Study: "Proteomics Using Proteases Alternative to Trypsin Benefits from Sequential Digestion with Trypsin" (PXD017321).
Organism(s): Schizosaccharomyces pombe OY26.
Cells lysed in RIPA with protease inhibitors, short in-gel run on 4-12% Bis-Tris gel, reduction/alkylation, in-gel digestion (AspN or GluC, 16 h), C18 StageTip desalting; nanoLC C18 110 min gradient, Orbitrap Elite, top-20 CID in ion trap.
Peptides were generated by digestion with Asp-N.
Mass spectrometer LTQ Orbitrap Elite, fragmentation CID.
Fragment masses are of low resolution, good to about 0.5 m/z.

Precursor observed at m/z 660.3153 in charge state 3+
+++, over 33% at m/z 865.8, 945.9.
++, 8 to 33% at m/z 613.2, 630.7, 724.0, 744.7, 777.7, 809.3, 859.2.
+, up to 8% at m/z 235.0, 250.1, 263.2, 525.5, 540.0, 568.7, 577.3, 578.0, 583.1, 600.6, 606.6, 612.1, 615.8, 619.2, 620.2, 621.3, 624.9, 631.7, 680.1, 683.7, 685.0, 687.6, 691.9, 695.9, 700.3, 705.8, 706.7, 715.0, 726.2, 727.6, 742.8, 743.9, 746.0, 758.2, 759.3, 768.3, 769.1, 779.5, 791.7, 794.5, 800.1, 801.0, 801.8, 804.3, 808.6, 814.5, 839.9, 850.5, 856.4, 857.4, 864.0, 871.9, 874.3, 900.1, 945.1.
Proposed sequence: DFYTSITRARFEELC[+57.0215]A
Match confidence: very strong, 99%
Modifications: carbamidomethylation on C15; Monoisotopic mass: 1977.9255 Da; Mass error: -0.7 ppm; Matched intensity: 50%; Bond coverage: 7 of 15; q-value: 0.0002; Order not shown by the fragments: D1-F2, T4-F11
Annotated peaks: {"865.8": "b14++", "945.9": "b15++", "859.2": "y14++", "809.3": "b13++", "630.7": "b15+++", "744.7": "b12++", "777.7": "y13++", "621.3": "y5+", "250.1": "y2+", "263.2": "b2+"}